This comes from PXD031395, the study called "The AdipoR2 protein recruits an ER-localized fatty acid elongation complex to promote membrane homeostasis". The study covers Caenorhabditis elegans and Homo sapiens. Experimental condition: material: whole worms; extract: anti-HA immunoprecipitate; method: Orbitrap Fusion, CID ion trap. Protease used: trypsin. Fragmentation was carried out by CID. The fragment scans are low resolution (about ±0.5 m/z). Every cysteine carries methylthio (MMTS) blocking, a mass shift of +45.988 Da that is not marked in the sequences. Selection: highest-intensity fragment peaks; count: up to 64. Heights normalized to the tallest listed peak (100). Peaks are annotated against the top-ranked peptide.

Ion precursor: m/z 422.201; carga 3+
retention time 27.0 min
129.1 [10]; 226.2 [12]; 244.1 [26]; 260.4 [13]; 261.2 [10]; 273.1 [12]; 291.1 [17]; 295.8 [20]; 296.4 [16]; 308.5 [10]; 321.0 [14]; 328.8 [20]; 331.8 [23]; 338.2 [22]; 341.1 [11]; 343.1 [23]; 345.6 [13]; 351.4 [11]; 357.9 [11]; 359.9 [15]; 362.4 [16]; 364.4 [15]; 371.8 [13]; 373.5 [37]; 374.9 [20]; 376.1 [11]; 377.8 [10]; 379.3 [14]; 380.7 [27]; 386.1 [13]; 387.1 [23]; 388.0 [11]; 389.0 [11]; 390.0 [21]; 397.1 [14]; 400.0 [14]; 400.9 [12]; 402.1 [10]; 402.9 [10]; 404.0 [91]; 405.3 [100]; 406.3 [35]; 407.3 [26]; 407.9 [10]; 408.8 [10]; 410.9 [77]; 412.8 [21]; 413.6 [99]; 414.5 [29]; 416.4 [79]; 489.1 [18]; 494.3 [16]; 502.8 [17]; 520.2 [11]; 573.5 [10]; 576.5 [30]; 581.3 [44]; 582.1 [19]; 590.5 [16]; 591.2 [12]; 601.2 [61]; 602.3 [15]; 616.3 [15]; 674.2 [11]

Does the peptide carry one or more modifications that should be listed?
Yes (oxidation on M1).

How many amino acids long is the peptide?
10 residues long.

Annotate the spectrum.
405.3 = y3 +EEK, 295.8 = y5(2+) +AN, 502.8 = y8(2+) +EER, 338.2 = b5(2+), 416.4 = p-H2O(3+), 406.3 = y3 13C

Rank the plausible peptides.
M(ox)LEERANEEK (confidence 90%)

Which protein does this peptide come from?
J domain-containing protein (dnj-30, Q95Y44, Caenorhabditis elegans), residues 163 to 172.